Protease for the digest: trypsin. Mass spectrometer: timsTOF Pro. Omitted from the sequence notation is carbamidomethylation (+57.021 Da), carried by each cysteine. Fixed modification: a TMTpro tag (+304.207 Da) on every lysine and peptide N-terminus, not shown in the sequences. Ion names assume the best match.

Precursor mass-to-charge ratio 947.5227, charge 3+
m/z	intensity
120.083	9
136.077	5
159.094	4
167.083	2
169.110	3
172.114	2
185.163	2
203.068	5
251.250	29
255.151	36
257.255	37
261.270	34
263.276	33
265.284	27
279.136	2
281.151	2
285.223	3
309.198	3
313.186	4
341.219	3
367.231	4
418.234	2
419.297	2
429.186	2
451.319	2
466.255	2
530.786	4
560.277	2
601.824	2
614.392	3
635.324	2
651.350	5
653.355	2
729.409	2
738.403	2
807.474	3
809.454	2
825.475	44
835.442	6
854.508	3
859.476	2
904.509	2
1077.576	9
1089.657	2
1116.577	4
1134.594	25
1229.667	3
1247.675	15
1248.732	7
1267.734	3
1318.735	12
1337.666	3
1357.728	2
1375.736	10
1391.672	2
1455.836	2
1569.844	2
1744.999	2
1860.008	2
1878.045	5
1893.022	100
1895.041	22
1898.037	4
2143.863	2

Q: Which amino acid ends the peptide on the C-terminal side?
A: Lysine, i.e. K.

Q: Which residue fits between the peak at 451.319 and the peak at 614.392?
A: The observed gap, 163.073, agrees with the residue mass of tyrosine (Y), 163.063.

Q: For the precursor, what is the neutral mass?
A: The calculation (m/z − 1.00728) × 3 returns 2839.546 Da.

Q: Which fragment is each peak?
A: 451.319 -> y1+; 614.392 -> y2+; 825.475 -> y4+; 1893.022 -> y15+; 835.442 -> b5+; 1077.576 -> b7+; 1134.594 -> b8+; 1247.675 -> b9+; 1318.735 -> b10+; 1375.736 -> b11+; 1116.577 -> b8-H2O+; 1229.667 -> b9-H2O+; 1357.728 -> b11-H2O+; 341.219 -> internal LAGV; 136.077 -> immonium Y

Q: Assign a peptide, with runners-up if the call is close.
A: SLESNLEGLAGVLEADLPNYK
ID confidence: 99%